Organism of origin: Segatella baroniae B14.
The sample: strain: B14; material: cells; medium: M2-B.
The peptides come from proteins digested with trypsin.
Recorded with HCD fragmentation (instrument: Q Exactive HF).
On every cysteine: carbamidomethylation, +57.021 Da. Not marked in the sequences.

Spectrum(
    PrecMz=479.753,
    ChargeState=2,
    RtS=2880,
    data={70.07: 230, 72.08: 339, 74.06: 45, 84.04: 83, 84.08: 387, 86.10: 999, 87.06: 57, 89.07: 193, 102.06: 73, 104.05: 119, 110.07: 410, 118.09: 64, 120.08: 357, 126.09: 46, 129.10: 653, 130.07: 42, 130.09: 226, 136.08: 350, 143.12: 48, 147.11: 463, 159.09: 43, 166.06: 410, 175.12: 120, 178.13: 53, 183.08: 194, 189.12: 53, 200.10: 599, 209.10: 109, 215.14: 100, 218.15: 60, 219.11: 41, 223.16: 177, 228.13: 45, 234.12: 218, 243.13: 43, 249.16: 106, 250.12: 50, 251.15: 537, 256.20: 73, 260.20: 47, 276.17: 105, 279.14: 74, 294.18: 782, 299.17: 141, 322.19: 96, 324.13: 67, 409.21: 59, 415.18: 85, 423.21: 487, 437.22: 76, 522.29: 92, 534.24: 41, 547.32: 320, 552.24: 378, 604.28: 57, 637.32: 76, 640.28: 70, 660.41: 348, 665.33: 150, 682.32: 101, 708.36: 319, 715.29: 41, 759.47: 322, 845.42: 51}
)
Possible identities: {"IHADLDFK": 0.99}
Modified residues: none
Calculated mass: 957.4920 Da
From protein: Beta-galactosidase (PBR_0764, D8DY33)
Assigned peaks: imm. K-NH3 (84.08); imm. L/I (86.10); imm. H (110.07); imm. F (120.08); y1-H2O+ (129.10); y1-NH3+ (130.09); y1+ (147.11); HA internal (209.10); b4++ (219.11); a2+ (223.16); b2+ (251.15); y2-H2O+ (276.17); y2+ (294.18); b3+ (322.19); HAD internal (324.13); y3+ (409.21); ADLD internal (415.18); y7++ (423.21); b4+ (437.22); y4+ (522.29); y5+ (637.32); b6+ (665.33); y6+ (708.36); y7+ (845.42)
Likely interfering peptide: AQVLGTLTR/2 at m/z 479.79, with y1+ (175.12); b2+ (200.10); b3+ (299.17); y5+ (547.32); y6+ (660.41); y7+ (759.47)